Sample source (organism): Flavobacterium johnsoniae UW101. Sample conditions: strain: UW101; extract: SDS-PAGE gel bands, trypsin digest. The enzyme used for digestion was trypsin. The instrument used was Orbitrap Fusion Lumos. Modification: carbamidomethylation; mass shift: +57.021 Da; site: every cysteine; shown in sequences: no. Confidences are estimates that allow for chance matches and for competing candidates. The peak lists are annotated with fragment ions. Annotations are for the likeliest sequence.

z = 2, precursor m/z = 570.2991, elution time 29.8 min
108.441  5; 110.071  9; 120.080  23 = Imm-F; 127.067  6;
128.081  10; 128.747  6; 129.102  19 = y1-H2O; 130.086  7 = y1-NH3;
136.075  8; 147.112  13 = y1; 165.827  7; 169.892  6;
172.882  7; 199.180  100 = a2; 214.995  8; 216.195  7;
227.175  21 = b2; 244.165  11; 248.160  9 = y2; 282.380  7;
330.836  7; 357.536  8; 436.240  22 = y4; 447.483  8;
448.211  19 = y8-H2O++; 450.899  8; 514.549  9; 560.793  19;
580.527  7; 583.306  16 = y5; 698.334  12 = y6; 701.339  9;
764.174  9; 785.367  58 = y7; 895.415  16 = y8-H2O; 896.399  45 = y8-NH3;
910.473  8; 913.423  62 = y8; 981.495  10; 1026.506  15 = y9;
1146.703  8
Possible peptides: {"LLQSDFSTTK": 0.99}
Modified residues: none; Elemental formula: C50H82N12O18; Monoisotopic mass: 1138.5870 Da; Mass error: -2.9 ppm; Matched intensity: 69%; Bond coverage: 8 of 9; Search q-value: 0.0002; From protein: Uncharacterized protein (Fjoh_3334, A5FEL5); Organism: Flavobacterium johnsoniae; Observed mass: 1138.584 Da; Order not shown by the fragments: S7-T8